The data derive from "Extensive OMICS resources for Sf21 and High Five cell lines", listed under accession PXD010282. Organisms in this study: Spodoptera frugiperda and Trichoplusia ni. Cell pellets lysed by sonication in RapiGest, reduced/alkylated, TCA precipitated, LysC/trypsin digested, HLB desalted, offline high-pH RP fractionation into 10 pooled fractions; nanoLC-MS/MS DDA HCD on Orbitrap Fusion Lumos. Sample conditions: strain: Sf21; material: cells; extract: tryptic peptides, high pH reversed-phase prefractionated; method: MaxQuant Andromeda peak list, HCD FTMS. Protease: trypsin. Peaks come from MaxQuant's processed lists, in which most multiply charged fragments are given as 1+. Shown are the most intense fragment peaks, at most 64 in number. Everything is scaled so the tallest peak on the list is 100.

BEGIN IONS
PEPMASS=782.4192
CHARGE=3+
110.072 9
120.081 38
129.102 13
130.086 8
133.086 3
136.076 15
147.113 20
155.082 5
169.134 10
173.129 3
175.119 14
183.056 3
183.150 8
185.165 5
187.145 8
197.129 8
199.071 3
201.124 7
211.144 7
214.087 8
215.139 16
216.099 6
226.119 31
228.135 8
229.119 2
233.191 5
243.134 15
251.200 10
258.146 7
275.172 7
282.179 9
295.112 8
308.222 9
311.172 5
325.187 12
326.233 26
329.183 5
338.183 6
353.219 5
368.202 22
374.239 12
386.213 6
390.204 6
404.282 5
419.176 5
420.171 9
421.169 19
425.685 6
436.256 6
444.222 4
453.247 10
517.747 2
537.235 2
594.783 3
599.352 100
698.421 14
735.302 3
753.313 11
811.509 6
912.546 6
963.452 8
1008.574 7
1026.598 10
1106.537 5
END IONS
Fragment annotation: {"y5": 599.352, "imm. F": 120.081, "int PQ": 226.119, "y1": 147.113, "a2": 215.139, "b2": 243.134, "y6": 698.421, "y1-H2O": 129.102, "int VPQ": 325.187, "y3": 374.239, "b6": 753.313, "int VP-CO": 169.134, "int PQVQ": 453.247, "y9": 1026.598, "int PLA": 282.179, "int FM[+15.9949]": 295.112, "int VP": 197.129, "b8": 963.452, "int LN": 228.135, "int PL-CO": 183.150, "y1-NH3": 130.086, "y2": 275.172, "y2-NH3": 258.146, "int PL": 211.144, "int NT": 216.099, "b3": 390.204, "y7": 811.509, "y8": 912.546, "int TLN-H2O": 311.172, "int TLN": 329.183, "int PLAA": 353.219, "b6-H2O": 735.302, "b4": 537.235}
Top candidate: LEFM[+15.9949]SEPLAATLNTLVPQVQK (0.99)
PTMs: oxidation on M4
Molecular formula: C105H173N25O33S
Theoretical neutral mass: 2344.2348 Da
Mass error: +0.4 ppm